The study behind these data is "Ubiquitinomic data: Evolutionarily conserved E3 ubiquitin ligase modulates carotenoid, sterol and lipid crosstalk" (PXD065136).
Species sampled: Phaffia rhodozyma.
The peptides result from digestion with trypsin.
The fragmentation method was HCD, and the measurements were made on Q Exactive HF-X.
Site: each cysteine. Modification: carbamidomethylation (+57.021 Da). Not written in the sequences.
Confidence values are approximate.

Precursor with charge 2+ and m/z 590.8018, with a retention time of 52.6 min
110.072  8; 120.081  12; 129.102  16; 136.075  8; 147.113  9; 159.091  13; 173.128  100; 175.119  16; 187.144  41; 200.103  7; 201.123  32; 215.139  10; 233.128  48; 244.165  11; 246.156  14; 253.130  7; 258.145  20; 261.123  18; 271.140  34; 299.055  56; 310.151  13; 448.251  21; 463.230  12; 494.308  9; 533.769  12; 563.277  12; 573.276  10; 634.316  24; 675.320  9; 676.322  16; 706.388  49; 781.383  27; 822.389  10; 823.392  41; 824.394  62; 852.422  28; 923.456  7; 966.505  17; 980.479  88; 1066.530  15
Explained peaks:
120.08,imm(F)
173.13,a2
175.12,y1
200.10,GAA internal
201.12,b2
258.15,b3
448.25,y4
563.28,y5
634.32,y6
781.38,y7
852.42,y8
923.46,y9
980.48,y10
What it could be: {"TVGAAFADVSSR": 0.99}
PTMs: none
Chemical formula: C50H81N15O18
Calculated mass: 1179.5884 Da
Intensity explained: 41%
From protein: Dna mismatch repair protein msh2 (A0A0F7SJ43)
Location: 165-176
Taxon: Phaffia rhodozyma
Neutral mass: 1179.589 Da